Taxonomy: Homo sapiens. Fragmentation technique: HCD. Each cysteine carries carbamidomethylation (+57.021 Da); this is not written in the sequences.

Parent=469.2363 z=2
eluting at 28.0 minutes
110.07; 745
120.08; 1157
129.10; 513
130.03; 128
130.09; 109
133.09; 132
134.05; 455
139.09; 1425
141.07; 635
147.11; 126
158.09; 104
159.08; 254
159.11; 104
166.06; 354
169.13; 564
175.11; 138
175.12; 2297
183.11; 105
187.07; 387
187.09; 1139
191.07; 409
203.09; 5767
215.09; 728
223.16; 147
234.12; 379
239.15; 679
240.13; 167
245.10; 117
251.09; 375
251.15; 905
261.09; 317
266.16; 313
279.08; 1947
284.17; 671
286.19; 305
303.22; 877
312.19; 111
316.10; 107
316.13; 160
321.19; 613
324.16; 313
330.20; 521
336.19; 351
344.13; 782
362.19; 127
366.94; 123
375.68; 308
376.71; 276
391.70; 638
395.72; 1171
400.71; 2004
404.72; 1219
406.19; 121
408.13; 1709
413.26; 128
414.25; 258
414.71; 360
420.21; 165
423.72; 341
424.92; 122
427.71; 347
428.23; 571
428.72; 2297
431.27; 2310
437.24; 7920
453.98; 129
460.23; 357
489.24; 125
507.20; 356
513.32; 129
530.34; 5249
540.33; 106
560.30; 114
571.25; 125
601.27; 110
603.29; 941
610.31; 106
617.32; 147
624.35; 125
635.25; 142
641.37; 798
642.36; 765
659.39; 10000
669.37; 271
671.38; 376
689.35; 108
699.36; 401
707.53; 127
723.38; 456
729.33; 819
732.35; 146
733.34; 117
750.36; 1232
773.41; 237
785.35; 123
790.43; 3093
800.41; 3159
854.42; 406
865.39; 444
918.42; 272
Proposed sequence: M(ox)MEVQKR, probability 0.99
Elemental formula: C37H68N12O12S2 | Monoisotopic mass: 936.4521 Da | Mass error: +6.3 ppm | Explained intensity: 53% | From protein: Mediator of RNA polymerase II transcription subunit 7 (MED7, O43513) | Position in protein: 138-144 | Organism: Homo sapiens
Interpreted peaks: 175.12 -> y1 | 303.22 -> y2 | 431.27 -> y3 | 530.34 -> y4 | 659.39 -> y5 | 330.20 -> y5++ | 790.43 -> y6 | 395.72 -> y6++ | 279.08 -> b2 | 408.13 -> b3 | 507.20 -> b4 | 158.09 -> y1-NH3 | 286.19 -> y2-NH3 | 413.26 -> y3-H2O | 414.25 -> y3-NH3 | 513.32 -> y4-NH3 | 641.37 -> y5-H2O | 642.36 -> y5-NH3 | 321.19 -> y5-H2O++ | 773.41 -> y6-NH3 | 215.09 -> b2-CH4SO | 344.13 -> b3-CH4SO | 251.09 -> a2 | 437.24 -> precursor-CH4SO++ | 460.23 -> precursor-H2O++ | 261.09 -> int(ME)